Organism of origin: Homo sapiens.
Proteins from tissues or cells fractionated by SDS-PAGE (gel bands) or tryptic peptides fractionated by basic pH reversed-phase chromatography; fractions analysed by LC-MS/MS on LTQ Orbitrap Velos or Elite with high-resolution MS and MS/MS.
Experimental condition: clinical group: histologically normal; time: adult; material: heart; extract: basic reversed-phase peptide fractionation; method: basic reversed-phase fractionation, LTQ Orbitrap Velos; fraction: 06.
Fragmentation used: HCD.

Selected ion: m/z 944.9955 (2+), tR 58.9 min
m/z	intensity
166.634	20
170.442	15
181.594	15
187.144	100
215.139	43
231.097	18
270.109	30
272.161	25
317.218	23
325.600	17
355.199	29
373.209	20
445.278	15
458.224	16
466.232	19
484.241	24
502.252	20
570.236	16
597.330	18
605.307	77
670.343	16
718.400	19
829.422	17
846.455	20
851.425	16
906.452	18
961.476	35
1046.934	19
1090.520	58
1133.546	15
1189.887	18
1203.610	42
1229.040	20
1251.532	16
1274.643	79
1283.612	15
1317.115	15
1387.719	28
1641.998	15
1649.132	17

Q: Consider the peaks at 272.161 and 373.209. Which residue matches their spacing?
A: The gap amounts to 101.048; the matching residue is threonine (T) at residue mass 101.048.

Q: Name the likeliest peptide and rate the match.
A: TLGTEIAIEDQIC[Carbamidomethyl]QGLK
Certainty: 0.99
Runners-up: none close

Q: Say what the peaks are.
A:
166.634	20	?
170.442	15	?
181.594	15	?
187.144	100	a2
215.139	43	b2
231.097	18	int. TE
270.109	30	?
272.161	25	b3
317.218	23	y3
325.600	17	?
355.199	29	b4-H2O
373.209	20	b4
445.278	15	y4
458.224	16	?
466.232	19	?
484.241	24	b5-H2O
502.252	20	b5
570.236	16	?
597.330	18	b6-H2O
605.307	77	y5
670.343	16	?
718.400	19	y6
829.422	17	y7-NH3
846.455	20	y7
851.425	16	?
906.452	18	?
961.476	35	y8
1046.934	19	?
1090.520	58	y9
1133.546	15	?
1189.887	18	?
1203.610	42	y10
1229.040	20	?
1251.532	16	?
1274.643	79	y11
1283.612	15	?
1317.115	15	?
1387.719	28	y12
1641.998	15	?
1649.132	17	?

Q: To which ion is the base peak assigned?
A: Ion: a2. m/z: 187.144. Corresponds to the first 2 residues (TL), charge 1+, minus CO.

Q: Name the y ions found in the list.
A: y3, y4, y5, y6, y7, y8, y9, y10, y11 and y12.

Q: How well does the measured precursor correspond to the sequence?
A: Error in ppm: +8.1 (calculated m/z 944.9879).